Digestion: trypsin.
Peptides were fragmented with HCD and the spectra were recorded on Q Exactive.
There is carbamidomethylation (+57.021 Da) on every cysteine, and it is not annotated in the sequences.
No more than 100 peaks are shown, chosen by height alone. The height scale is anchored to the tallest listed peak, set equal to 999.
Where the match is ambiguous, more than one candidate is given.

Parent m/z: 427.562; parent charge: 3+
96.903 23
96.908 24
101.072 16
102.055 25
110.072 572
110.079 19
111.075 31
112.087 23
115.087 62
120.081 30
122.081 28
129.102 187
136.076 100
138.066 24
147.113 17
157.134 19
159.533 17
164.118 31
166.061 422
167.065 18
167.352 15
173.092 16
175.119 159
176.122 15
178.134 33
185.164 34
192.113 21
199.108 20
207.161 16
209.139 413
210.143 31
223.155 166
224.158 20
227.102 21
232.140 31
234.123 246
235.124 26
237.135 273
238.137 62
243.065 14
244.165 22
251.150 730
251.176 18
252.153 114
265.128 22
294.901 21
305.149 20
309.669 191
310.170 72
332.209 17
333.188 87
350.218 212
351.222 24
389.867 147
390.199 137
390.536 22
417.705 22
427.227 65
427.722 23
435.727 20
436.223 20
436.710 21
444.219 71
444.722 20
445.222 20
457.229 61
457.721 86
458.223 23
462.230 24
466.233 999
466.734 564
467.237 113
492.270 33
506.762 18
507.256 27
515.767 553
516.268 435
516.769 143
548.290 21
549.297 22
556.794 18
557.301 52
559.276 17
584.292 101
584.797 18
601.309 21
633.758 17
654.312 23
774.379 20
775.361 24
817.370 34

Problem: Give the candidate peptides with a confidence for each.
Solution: IHVPTDRETGR
Probability correct: 0.99

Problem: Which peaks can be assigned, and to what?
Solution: y1 = 175.12, y2 = 232.14, y3 = 333.19, y4 = 462.23, y5++ = 309.67, y7++ = 417.71, y8++ = 466.23, y9++ = 515.77, y10++ = 584.29, y10+++ = 389.87, b2 = 251.15, b3 = 350.22, y4-H2O = 444.22, y5-NH3 = 601.31, y8-H2O++ = 457.23, y8-NH3++ = 457.72, y9-H2O++ = 506.76, y9-NH3++ = 507.26, b3-H2O = 332.21, a2 = 223.16, int PT = 199.11, int HV-CO = 209.14, int HV = 237.14, immonium E = 102.06, immonium H = 110.07, immonium R-NH3 = 112.09, immonium H M+1 = 111.08, y1 M+1 = 176.12, int HV-CO M+1 = 210.14, a2 M+1 = 224.16, int HV M+1 = 238.14, b2 M+1 = 252.15, y5++ M+1 = 310.17, b3 M+1 = 351.22, y10+++ M+1 = 390.20, y10+++ M+2 = 390.54, y4-H2O M+1 = 445.22, y8-NH3++ M+1 = 458.22, y8++ M+1 = 466.73, y8++ M+2 = 467.24, y9++ M+1 = 516.27, y9++ M+2 = 516.77, y10++ M+1 = 584.80